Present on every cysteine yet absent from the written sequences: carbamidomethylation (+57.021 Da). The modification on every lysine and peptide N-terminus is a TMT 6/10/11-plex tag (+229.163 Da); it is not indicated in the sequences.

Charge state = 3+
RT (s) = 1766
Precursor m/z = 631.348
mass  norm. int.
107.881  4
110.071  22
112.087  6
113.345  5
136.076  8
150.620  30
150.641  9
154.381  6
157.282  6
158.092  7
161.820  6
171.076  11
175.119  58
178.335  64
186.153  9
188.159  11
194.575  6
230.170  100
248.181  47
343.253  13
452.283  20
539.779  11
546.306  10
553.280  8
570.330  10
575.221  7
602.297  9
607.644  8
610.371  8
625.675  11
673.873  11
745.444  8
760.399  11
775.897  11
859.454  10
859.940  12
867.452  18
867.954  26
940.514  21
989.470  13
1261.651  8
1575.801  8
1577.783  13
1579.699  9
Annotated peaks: 175.119 (y(1) +R) | 546.306 (y(6)) | 452.283 (y(7)^2+ +K) | 343.253 (b(1) +L) | 760.399 (b(5)) | 989.470 (b(7) +ND) | 673.873 (b(8)^2+ +K) | 859.454 (b(13)^2+) | 158.092 (y(1)-NH3) | 625.675 (precursor-NH3^3+) | 112.087 (imm(R-NH3)) | 230.170 (cleaved tag)
Best hit: LSSDQNDKAASAAR
Confidence: 90%
PTMs: only the fixed ones
Molecular formula: C72[13C]8H136N22[15N]2O28
Calculated monoisotopic mass: 1891.0165 Da
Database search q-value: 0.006
Neutral mass: 1891.022 Da
Order not shown by the fragments: S2-Q5, N6-D7, A9-A13

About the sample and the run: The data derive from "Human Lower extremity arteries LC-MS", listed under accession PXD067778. Sample origin: Homo sapiens. Conditions of this sample: material: lower extremity artery. Digest: trypsin. The mass spectrometer used was TripleTOF 5600, with HCD as the fragmentation method.